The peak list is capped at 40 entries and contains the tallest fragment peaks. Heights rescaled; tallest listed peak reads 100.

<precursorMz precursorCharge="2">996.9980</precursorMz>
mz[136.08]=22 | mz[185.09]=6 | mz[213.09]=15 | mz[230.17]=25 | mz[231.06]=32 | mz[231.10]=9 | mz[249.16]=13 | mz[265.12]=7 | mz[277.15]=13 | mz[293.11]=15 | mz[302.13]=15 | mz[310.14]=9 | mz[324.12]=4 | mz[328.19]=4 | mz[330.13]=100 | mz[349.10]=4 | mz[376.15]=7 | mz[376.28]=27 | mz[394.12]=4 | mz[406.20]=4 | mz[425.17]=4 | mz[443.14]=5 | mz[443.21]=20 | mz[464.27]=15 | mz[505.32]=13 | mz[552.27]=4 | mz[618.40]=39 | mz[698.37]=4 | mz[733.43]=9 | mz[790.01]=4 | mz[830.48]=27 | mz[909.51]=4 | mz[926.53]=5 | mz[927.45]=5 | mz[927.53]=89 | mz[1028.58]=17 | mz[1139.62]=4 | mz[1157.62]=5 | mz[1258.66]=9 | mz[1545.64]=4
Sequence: DDVLYETETPPDLEK[TMT6plex] [confident, 99%]
Modifications: a TMT 6/10/11-plex tag on K15; Chemical formula: C85[13C]4H138N17[15N]O33; Monoisotopic mass: 1991.9778 Da; Mass error: +1.8 ppm; Explained intensity: 89%; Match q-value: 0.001; Protein's organism: Oryctolagus cuniculus; Observed mass: 1991.981 Da
Assigned peaks:
330.13,b3
927.53,y6
618.40,y3
231.06,b2
830.48,y5
376.28,y1
230.17,cleaved tag
136.08,Y immonium
443.21,b4
1028.58,y7
213.09,int. PD
293.11,int. YE
302.13,a3
277.15,int. LY
505.32,y2
249.16,int. LY-CO
310.14,int. PPD
733.43,y4
231.10,int. ET
1258.66,y9
265.12,int. YE-CO
185.09,int. PD-CO
1157.62,y8
406.20,int. LYE
552.27,int. PPDLE
909.51,y6-H2O
1139.62,y8-H2O
328.19,int. DVL

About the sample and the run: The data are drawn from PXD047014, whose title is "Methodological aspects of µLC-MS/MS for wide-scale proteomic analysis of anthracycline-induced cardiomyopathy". This one is from Oryctolagus cuniculus. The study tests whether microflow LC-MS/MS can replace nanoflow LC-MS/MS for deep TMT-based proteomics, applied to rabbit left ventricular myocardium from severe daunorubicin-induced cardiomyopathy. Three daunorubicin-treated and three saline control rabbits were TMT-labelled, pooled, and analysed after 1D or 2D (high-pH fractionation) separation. Sample details: strain: New Zealand White; material: left ventricular myocardium; tmt channels: daunorubicin-treated and saline control, 3 animals each. Protease: trypsin. Peptides were fragmented with HCD and the spectra were recorded on Q Exactive.